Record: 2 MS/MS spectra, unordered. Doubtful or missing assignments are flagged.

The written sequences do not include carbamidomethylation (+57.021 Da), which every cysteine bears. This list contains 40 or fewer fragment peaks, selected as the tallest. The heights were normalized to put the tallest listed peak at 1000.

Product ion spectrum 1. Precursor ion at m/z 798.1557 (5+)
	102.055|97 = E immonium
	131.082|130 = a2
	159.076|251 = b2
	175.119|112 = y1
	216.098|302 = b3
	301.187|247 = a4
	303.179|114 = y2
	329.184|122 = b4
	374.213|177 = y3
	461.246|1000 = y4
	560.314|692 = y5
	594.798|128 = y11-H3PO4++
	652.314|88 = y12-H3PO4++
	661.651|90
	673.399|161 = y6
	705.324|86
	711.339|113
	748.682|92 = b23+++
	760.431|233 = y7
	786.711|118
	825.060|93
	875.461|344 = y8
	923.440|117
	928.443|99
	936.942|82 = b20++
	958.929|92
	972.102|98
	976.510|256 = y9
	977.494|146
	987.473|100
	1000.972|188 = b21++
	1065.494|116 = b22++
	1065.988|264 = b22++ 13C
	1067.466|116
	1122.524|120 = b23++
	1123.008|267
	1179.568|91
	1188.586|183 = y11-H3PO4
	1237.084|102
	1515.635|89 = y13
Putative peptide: TGGIGDSRPPSFHPHAGGGSQENLDNDT(+79.97)ETDSLVSAQR - 0.98
PTMs: phosphorylation on T28
Mass error: -1.1 ppm
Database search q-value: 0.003
From protein: Segment polarity protein dishevelled homolog DVL-3 (DVL3, Q92997)
Protein's organism: Homo sapiens
Neutral mass: 3985.742 Da
Order not shown by the fragments: T1-G2, G5-S20, L24-D25, N26-E29

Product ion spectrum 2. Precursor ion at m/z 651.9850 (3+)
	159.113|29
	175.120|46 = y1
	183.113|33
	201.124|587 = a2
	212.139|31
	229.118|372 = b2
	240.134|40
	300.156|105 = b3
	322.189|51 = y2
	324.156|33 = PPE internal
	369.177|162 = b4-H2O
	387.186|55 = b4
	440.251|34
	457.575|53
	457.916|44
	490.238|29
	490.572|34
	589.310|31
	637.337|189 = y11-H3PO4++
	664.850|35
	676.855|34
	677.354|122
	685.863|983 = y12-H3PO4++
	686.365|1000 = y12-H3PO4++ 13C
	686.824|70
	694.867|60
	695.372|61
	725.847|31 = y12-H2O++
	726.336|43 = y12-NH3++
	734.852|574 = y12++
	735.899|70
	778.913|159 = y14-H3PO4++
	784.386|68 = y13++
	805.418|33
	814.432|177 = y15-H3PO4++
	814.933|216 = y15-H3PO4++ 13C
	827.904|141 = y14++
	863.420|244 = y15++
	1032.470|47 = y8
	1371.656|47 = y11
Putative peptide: DLASVPPELTASRQS(+79.97)FR - 0.45 or DLASVPPELTAS(+79.97)RQSFR - 0.35 or DLASVPPELT(+79.97)ASRQSFR - 0.15
From protein: Segment polarity protein dishevelled homolog DVL-3 (DVL3, Q92997)
Protein's organism: Homo sapiens
Neutral mass: 1952.933 Da

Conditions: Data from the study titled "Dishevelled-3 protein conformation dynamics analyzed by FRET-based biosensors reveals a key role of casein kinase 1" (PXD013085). The sample was sourced from Homo sapiens. The study examines how casein kinase 1 epsilon (CK1ε) controls the conformation of Dishevelled-3 (DVL3) in the Wnt pathway. For mass spectrometry, FLAG-DVL3 was overexpressed in HEK293 cells with or without the studied kinase, immunoprecipitated and gel-separated, and the DVL3 band was analysed for protein identification and phosphosites. Conditions of this sample: strain: HEK293; material: immunoprecipitated FLAG-DVL3 gel band from cells; genotype: FLAG-DVL3 overexpression; extract: TiO2 phosphopeptide enrichment; method: nanoLC-MS/MS DDA HCD, 65 min gradient. Peptides were generated by digestion with trypsin. Method used for fragmentation: HCD.